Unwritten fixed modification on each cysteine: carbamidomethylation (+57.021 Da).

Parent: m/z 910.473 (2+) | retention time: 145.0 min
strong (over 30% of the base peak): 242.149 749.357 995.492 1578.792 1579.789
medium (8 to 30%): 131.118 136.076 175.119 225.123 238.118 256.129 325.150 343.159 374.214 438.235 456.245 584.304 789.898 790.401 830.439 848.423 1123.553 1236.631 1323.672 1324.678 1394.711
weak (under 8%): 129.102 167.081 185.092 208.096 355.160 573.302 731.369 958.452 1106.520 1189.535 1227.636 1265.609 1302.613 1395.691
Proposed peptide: LQPSASLQFVPYDAQR, 99%
Molecular formula: C82H126N22O25
Calculated monoisotopic mass: 1818.9264 Da
Precursor neutral mass: 1818.931 Da
Labelled peaks:
136.076,Y immonium
167.081,int PS-18
175.119,y1
185.092,int PS
225.123,b2-17
238.118,int PSA-18
242.149,b2
256.129,int PSA
343.159,int PSAS
374.214,y3
456.245,int PSASL
584.304,b6
749.357,y6
789.898,y14^2
790.401,y14^2 13C
848.423,y7
995.492,y8
1106.520,y9-17
1123.553,y9
1236.631,y10
1323.672,y11
1324.678,y11 13C
1394.711,y12
1578.792,y14
1579.789,y14 13C

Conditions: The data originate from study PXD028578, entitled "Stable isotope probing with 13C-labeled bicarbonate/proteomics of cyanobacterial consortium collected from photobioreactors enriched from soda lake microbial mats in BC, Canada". The sample: organism: cyanobacterial consortium (Candidatus Phormidium alkaliphilum with heterotrophic bacteria); material: cell pellet; treatment: 13C-bicarbonate (2% 13C); setting: stirred photobioreactor, 16:8 h light:dark. Digestion: trypsin. Acquired on Q Exactive with HCD.